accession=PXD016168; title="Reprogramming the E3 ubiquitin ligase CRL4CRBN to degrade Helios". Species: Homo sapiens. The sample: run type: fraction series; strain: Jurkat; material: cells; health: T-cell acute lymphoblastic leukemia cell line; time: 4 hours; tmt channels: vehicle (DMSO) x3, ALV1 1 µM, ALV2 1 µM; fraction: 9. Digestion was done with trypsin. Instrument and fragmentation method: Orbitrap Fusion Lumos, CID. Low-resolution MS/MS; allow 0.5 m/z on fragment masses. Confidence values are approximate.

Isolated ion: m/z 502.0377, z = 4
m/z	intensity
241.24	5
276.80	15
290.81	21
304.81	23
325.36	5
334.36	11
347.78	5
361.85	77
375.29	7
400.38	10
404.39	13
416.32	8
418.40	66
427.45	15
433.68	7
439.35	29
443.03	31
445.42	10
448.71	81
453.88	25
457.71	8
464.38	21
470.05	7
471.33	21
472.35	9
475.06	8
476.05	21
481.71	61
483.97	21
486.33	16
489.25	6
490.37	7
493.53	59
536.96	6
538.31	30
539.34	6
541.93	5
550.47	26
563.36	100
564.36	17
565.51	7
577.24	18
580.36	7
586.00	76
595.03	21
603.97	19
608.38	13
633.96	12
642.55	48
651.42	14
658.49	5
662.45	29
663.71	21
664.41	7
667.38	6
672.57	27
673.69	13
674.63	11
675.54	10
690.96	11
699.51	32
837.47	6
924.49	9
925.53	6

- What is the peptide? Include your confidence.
  (tmt)-LQHNLAVSNHVFQLR
Confidence in the match: 99%
Competing matches: none found

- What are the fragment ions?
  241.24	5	none
276.80	15	none
290.81	21	none
304.81	23	b3^2
325.36	5	none
334.36	11	y8^3
347.78	5	none
361.85	77	b4^2
375.29	7	none
400.38	10	y6^2
404.39	13	none
416.32	8	y3
418.40	66	b5^2
427.45	15	none
433.68	7	none
439.35	29	none
443.03	31	none
445.42	10	none
448.71	81	b10^3
453.88	25	b6^2
457.71	8	none
464.38	21	none
470.05	7	none
471.33	21	b2
472.35	9	none
475.06	8	none
476.05	21	none
481.71	61	b11^3
483.97	21	none
486.33	16	none
489.25	6	none
490.37	7	none
493.53	59	none
536.96	6	none
538.31	30	none
539.34	6	none
541.93	5	none
550.47	26	y9^2
563.36	100	y4
564.36	17	y4 M+1
565.51	7	none
577.24	18	none
580.36	7	a3
586.00	76	y10^2
595.03	21	b9-H2O^2
603.97	19	b9^2
608.38	13	b3
633.96	12	none
642.55	48	y11^2
651.42	14	none
658.49	5	none
662.45	29	y5
663.71	21	none
664.41	7	none
667.38	6	none
672.57	27	b10^2
673.69	13	none
674.63	11	none
675.54	10	none
690.96	11	none
699.51	32	y12^2
837.47	6	none
924.49	9	none
925.53	6	none

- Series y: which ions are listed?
  y3, y4, y5, y6, y8, y9, y10, y11 and y12.

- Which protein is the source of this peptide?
  Zinc finger MIZ domain-containing protein 2 (ZMIZ2, Q8NF64), residues 438 to 452.

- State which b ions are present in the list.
  b2, b3, b4, b5, b6, b9, b10 and b11.

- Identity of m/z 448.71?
  The annotation at m/z 448.71 is b10^3, which stands for the first 10 residues (LQHNLAVSNH), charge 3+.